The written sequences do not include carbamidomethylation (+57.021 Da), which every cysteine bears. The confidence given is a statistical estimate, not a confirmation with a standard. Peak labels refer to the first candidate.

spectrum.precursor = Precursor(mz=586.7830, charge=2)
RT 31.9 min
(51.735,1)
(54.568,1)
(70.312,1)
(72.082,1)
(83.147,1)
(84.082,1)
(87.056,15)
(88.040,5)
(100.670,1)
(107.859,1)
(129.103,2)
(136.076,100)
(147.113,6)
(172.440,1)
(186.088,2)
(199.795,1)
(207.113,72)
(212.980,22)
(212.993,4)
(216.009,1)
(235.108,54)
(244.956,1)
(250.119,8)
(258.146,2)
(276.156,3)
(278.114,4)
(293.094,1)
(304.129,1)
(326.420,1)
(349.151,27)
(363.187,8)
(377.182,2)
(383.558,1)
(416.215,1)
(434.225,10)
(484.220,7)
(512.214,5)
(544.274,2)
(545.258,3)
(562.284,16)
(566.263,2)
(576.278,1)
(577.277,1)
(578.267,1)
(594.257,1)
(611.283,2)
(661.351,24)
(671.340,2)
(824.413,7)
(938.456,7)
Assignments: 147.113 [y1] | 276.156 [y2] | 363.187 [y3] | 434.225 [y4] | 562.284 [y5] | 661.351 [y6] | 824.413 [y7] | 938.456 [y8] | 235.108 [b2] | 349.151 [b3] | 512.214 [b4] | 611.283 [b5] | 129.103 [y1-H2O] | 258.146 [y2-H2O] | 416.215 [y4-H2O] | 544.274 [y5-H2O] | 545.258 [y5-NH3] | 594.257 [b5-NH3] | 207.113 [a2] | 484.220 [a4] | 578.267 [precursor-NH3^2+] | 186.088 [AN internal] | 250.119 [NY-CO internal] | 278.114 [NY internal] | 377.182 [NYV internal] | 72.082 [immonium V] | 84.082 [immonium K-NH3] | 87.056 [immonium N] | 136.076 [immonium Y]
Suggested sequence: YANYVQASEK 99%
Modified residues: none
Calculated mass: 1171.5510 Da
Mass error: +0.4 ppm
Matched intensity: 88%
Cleavages seen: 8 of 9
Protein match: Heat shock 70kDa protein 4 (CNAG_06208, J9W2T4)
Residues the ladder does not order: Y1-A2

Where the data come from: Taxonomy: Cryptococcus neoformans VNI. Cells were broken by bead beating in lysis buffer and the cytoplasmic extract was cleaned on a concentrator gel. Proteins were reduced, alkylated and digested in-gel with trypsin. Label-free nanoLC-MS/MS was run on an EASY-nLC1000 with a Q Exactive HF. Sample conditions: strain: clinical isolate 2807 (VNI); material: cytoplasmic protein extract of yeast cells; medium: minimal medium. The protein sample was treated with trypsin for digestion. Measured on Q Exactive HF.